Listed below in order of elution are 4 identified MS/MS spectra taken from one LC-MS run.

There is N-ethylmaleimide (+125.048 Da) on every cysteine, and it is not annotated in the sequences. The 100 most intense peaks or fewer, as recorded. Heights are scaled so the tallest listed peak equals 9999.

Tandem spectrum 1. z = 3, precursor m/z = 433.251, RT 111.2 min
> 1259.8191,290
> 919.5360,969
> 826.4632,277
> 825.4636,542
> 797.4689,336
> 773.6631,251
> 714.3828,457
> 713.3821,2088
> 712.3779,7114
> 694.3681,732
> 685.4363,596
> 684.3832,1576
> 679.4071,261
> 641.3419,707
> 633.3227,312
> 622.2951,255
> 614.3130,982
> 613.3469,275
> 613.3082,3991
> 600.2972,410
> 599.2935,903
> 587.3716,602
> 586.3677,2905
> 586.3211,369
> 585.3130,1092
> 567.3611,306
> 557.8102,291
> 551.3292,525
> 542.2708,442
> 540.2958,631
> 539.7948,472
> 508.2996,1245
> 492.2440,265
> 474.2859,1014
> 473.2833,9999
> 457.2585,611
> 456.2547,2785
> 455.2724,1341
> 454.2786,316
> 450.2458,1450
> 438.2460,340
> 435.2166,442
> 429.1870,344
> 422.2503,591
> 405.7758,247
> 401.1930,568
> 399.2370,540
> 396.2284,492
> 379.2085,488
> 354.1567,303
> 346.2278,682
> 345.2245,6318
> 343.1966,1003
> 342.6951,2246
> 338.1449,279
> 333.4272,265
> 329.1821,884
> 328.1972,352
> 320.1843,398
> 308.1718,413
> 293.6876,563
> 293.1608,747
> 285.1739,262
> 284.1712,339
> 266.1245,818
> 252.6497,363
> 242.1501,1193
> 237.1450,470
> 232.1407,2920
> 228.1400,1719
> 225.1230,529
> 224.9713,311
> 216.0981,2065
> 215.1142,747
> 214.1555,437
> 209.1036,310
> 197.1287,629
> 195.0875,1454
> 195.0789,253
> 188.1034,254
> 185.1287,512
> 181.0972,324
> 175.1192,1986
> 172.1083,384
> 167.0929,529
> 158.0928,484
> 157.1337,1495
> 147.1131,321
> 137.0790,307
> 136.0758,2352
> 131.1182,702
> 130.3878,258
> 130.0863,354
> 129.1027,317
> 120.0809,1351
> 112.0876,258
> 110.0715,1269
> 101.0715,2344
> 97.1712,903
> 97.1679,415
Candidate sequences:
1. ALGHAYVIQLGR, probability 0.99
Precursor neutral mass: 1296.731 Da
Residues whose order the peaks leave open: A1-L2
Peaks accounted for: imm Q = 101.0715 | imm H = 110.0715 | imm R-NH3 = 112.0876 | imm Y = 136.0758 | imm Y 13C = 137.0790 | a(2) = 157.1337 | y(1)-NH3 = 158.0928 | internal GH-CO = 167.0929 | y(1) = 175.1192 | b(2) = 185.1287 | internal GH = 195.0875 | internal HA = 209.1036 | a(3) = 214.1555 | y(2)-NH3 = 215.1142 | y(2) = 232.1407 | y(4)(2+) = 237.1450 | b(3) = 242.1501 | internal GHA = 266.1245 | y(5)(2+) = 293.6876 | internal LGH = 308.1718 | y(3)-NH3 = 328.1972 | y(3) = 345.2245 | y(3) 13C = 346.2278 | b(4) = 379.2085 | a(5) = 422.2503 | internal GHAY = 429.1870 | b(5) = 450.2458 | y(4)-H2O = 455.2724 | y(4)-NH3 = 456.2547 | y(4)-NH3 13C = 457.2585 | y(4) = 473.2833 | y(4) 13C = 474.2859 | a(6) = 585.3130 | a(6) 13C = 586.3211 | y(5) = 586.3677 | y(5) 13C = 587.3716 | b(6) = 613.3082 | b(6) 13C = 614.3130 | a(7) = 684.3832 | y(6) = 685.4363 | b(7)-H2O = 694.3681 | b(7) = 712.3779 | b(7) 13C = 713.3821 | b(7) 13C2 = 714.3828 | a(8) = 797.4689 | b(8) = 825.4636 | b(8) 13C = 826.4632 | y(8) = 919.5360

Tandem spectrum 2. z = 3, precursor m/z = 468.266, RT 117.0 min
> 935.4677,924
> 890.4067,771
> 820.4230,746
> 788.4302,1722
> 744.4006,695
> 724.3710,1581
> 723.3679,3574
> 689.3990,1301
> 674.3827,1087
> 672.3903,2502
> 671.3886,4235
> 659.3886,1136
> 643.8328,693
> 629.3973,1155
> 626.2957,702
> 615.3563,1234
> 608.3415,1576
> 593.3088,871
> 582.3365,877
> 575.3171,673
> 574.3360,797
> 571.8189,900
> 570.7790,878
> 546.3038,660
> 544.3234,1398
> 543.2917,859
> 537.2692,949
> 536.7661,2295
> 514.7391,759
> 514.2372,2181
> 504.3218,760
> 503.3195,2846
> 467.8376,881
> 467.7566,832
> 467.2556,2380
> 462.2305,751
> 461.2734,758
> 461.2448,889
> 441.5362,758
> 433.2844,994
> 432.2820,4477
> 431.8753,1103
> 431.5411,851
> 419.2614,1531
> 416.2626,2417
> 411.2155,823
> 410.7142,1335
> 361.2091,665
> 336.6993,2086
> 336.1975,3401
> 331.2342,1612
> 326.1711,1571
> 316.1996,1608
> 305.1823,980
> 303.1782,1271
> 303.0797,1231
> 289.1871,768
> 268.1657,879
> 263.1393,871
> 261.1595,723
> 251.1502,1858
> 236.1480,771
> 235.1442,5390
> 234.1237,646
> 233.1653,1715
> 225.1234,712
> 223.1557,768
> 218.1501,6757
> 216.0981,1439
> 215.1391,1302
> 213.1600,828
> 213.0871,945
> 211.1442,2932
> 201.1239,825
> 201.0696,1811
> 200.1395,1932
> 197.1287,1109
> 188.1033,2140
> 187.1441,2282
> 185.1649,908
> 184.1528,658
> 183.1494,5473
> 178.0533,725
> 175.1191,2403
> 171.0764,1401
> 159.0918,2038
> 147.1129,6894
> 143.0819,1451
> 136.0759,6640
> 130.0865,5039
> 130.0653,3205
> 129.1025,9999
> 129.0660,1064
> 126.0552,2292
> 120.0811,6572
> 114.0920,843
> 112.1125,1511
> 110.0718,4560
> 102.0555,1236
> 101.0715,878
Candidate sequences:
1. FIRELEAQIQR, probability 0.90
Precursor neutral mass: 1401.776 Da
Residues whose order the peaks leave open: F1-I2, R3-E4
Peaks accounted for: imm Q = 101.0715 | imm E = 102.0555 | imm F = 120.0811 | y(1) = 175.1191 | a(2) = 233.1653 | b(2) = 261.1595 | y(2) = 303.1782 | y(3) = 416.2626 | y(4) = 544.3234 | b(4) = 546.3038 | y(9)(2+) = 571.8189 | y(5) = 615.3563 | b(5) = 659.3886 | y(6) = 744.4006 | b(6) = 788.4302

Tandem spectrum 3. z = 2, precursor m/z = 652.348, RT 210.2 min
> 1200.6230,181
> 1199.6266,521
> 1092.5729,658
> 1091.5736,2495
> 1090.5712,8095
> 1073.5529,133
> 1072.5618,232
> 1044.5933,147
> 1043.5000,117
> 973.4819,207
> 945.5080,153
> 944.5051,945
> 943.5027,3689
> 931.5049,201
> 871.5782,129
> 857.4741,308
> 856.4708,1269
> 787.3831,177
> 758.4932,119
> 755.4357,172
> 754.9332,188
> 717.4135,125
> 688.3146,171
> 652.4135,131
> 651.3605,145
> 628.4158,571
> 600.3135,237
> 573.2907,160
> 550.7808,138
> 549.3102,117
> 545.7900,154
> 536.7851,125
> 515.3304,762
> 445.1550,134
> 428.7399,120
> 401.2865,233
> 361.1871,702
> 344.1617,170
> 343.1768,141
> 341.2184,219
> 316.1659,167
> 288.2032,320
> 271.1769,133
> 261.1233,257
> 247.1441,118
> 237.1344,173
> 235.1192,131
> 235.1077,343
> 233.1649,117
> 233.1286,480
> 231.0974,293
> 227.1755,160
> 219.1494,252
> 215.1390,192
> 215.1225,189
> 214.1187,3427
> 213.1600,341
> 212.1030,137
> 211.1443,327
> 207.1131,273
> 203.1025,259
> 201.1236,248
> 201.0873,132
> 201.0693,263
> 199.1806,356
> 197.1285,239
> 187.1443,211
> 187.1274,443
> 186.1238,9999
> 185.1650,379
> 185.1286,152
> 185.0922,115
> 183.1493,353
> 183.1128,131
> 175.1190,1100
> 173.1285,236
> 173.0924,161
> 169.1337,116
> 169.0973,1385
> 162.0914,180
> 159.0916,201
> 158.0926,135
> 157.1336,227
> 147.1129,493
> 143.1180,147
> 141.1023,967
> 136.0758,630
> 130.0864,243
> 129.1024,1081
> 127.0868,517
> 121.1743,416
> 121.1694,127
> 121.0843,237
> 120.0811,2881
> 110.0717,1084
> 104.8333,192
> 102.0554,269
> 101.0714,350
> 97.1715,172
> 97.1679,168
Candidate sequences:
1. NVFSCINLLR, probability 0.99
Precursor neutral mass: 1302.681 Da
Residues whose order the peaks leave open: N1-V2
Peaks accounted for: imm F = 120.0811 | imm F 13C = 121.0843 | y(1)-NH3 = 158.0926 | y(1) = 175.1190 | a(2) = 186.1238 | a(2) 13C = 187.1274 | internal LL-CO = 199.1806 | internal FS-CO = 207.1131 | b(2) = 214.1187 | b(2) 13C = 215.1225 | internal VF-CO = 219.1494 | internal LL = 227.1755 | internal FS = 235.1077 | internal VF = 247.1441 | y(2)-NH3 = 271.1769 | y(2) = 288.2032 | internal INL = 341.2184 | b(3)-H2O = 343.1768 | b(3)-NH3 = 344.1617 | b(3) = 361.1871 | y(3) = 401.2865 | y(6)(2+) = 428.7399 | y(4) = 515.3304 | y(8)-H2O(2+) = 536.7851 | y(8)(2+) = 545.7900 | y(5) = 628.4158 | y(6) = 856.4708 | y(6) 13C = 857.4741 | y(7) = 943.5027 | y(7) 13C = 944.5051 | y(7) 13C2 = 945.5080 | y(8)-H2O = 1072.5618 | y(8) = 1090.5712 | y(8) 13C = 1091.5736 | y(8) 13C2 = 1092.5729

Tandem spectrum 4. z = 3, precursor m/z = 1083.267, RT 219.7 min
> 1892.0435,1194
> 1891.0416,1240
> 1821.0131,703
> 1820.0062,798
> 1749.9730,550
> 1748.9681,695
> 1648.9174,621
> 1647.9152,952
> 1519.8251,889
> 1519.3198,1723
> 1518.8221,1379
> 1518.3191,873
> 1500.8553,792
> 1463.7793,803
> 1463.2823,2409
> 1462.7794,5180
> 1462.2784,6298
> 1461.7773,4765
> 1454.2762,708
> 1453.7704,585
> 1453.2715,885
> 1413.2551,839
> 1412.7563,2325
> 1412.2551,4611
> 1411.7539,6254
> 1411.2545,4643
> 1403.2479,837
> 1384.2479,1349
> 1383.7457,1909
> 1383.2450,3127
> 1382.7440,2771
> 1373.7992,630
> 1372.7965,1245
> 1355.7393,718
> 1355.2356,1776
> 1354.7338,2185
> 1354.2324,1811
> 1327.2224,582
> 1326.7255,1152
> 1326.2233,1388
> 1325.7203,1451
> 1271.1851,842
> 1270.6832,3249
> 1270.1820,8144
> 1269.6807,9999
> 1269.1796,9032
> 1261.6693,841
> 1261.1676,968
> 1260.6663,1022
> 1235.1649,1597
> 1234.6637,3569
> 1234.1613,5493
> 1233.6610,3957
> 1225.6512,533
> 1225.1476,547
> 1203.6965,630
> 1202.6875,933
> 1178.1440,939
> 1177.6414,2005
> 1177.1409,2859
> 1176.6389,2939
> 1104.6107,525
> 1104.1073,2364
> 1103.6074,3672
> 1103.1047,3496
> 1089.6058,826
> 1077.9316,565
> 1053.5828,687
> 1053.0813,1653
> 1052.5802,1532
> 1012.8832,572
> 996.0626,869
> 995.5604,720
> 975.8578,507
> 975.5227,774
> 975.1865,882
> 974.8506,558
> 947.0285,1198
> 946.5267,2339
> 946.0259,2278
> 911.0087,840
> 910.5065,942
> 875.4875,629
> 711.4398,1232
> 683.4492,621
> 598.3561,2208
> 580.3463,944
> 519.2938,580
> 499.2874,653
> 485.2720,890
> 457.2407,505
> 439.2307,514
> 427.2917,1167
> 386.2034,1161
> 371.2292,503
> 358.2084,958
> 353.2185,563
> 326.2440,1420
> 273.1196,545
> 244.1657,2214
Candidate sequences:
1. VLITGGGIANFTNVAATFQGIITALREFQPK, probability 0.99
Precursor neutral mass: 3246.779 Da
Residues whose order the peaks leave open: V1-L2, G20-I21, T23-E27, F28-Q29, P30-K31
Peaks accounted for: y(2) = 244.1657 | internal TGGG = 273.1196 | b(3) = 326.2440 | internal TNVA = 386.2034 | b(4) = 427.2917 | y(4) = 519.2938 | b(7)-H2O = 580.3463 | b(7) = 598.3561 | a(8) = 683.4492 | b(8) = 711.4398 | y(16)(2+) = 910.5065 | y(16)(2+) 13C = 911.0087 | y(17)(2+) = 946.0259 | y(17)(2+) 13C = 946.5267 | y(17)(2+) 13C2 = 947.0285 | y(28)(3+) = 974.8506 | y(28)(3+) 13C = 975.1865 | y(28)(3+) 13C2 = 975.5227 | y(28)(3+) 13C3 = 975.8578 | y(18)(2+) = 995.5604 | y(18)(2+) 13C = 996.0626 | y(19)(2+) = 1052.5802 | y(19)(2+) 13C = 1053.0813 | y(19)(2+) 13C2 = 1053.5828 | y(9) = 1089.6058 | y(20)(2+) = 1103.1047 | y(20)(2+) 13C = 1103.6074 | y(20)(2+) 13C2 = 1104.1073 | y(20)(2+) 13C3 = 1104.6107 | y(21)(2+) = 1176.6389 | y(21)(2+) 13C = 1177.1409 | y(21)(2+) 13C2 = 1177.6414 | y(21)(2+) 13C3 = 1178.1440 | y(10) = 1202.6875 | y(10) 13C = 1203.6965 | y(22)-NH3(2+) = 1225.1476 | y(22)-NH3(2+) 13C = 1225.6512 | y(22)(2+) = 1233.6610 | y(22)(2+) 13C = 1234.1613 | y(22)(2+) 13C2 = 1234.6637 | y(22)(2+) 13C3 = 1235.1649 | y(23)-NH3(2+) = 1260.6663 | y(23)-NH3(2+) 13C = 1261.1676 | y(23)-NH3(2+) 13C2 = 1261.6693 | y(23)(2+) = 1269.1796 | y(23)(2+) 13C = 1269.6807 | y(23)(2+) 13C2 = 1270.1820 | y(23)(2+) 13C3 = 1270.6832 | y(24)(2+) = 1325.7203 | y(24)(2+) 13C = 1326.2233 | y(24)(2+) 13C2 = 1326.7255 | y(24)(2+) 13C3 = 1327.2224 | y(25)(2+) = 1354.2324 | y(25)(2+) 13C = 1354.7338 | y(25)(2+) 13C2 = 1355.2356 | y(25)(2+) 13C3 = 1355.7393 | y(12) = 1372.7965 | y(12) 13C = 1373.7992 | y(26)(2+) = 1382.7440 | y(26)(2+) 13C = 1383.2450 | y(26)(2+) 13C2 = 1383.7457 | y(26)(2+) 13C3 = 1384.2479 | y(27)(2+) = 1411.2545 | y(27)(2+) 13C = 1411.7539 | y(27)(2+) 13C2 = 1412.2551 | y(27)(2+) 13C3 = 1412.7563 | y(28)-NH3(2+) = 1453.2715 | y(28)-NH3(2+) 13C = 1453.7704 | y(28)-NH3(2+) 13C2 = 1454.2762 | y(28)(2+) = 1461.7773 | y(28)(2+) 13C = 1462.2784 | y(28)(2+) 13C2 = 1462.7794 | y(28)(2+) 13C3 = 1463.2823 | y(13) = 1500.8553 | y(29)(2+) = 1518.3191 | y(29)(2+) 13C = 1518.8221 | y(29)(2+) 13C2 = 1519.3198 | y(29)(2+) 13C3 = 1519.8251 | y(14) = 1647.9152 | y(14) 13C = 1648.9174 | y(15) = 1748.9681 | y(15) 13C = 1749.9730 | y(16) = 1820.0062 | y(16) 13C = 1821.0131 | y(17) = 1891.0416 | y(17) 13C = 1892.0435

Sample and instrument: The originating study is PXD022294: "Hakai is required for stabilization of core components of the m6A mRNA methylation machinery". The analysed material came from Drosophila melanogaster. S2R+ cells depleted by dsRNA over 6 days, MG132 for 6 h before RIPA lysis; SILAC heavy/light lysates mixed 1:1, in-gel trypsin digestion, C18 StageTips; LC-MS/MS on Q Exactive Plus, MaxQuant quantification. The sample: strain: S2R+; material: cells; genotype: control knockdown (lacZ dsRNA). Proteolytic enzyme: trypsin. Acquired on Q Exactive Plus with HCD.